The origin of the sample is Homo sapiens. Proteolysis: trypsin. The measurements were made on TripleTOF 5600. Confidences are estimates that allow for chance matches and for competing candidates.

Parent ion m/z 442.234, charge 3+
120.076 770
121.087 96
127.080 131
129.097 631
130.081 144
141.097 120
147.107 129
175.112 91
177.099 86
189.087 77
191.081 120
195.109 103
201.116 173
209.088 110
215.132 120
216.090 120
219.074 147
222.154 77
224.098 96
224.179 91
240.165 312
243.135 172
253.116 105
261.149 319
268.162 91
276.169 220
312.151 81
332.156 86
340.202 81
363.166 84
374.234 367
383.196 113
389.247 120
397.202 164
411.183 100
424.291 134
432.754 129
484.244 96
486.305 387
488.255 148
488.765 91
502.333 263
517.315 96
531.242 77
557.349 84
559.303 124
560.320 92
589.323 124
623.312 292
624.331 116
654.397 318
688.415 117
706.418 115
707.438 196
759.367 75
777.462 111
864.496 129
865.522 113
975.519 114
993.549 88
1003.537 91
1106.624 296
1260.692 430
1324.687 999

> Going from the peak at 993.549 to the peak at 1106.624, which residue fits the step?
Observed 113.075, residue mass 113.084, matched to leucine or isoleucine (L/I).

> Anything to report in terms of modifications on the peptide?
Yes. On the peptide: oxidation on M1.

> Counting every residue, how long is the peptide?
A total of 12 residues.

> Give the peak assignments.
y3 +LNK at 374.234, y4 +K at 502.333, y6 +GF at 706.418, y7 +A at 777.462, y8 +S at 864.496, y8++ at 432.754, y9 +E at 993.549, y10 +I at 1106.624, y11++ +A at 589.323, y9-H2O at 975.519, y9-NH3++ at 488.765, b5-CH4SO at 484.244, b8-CH4SO at 759.367, prec at 1324.687

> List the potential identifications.
M(+15.99)AIESAGFKLNK, 0.99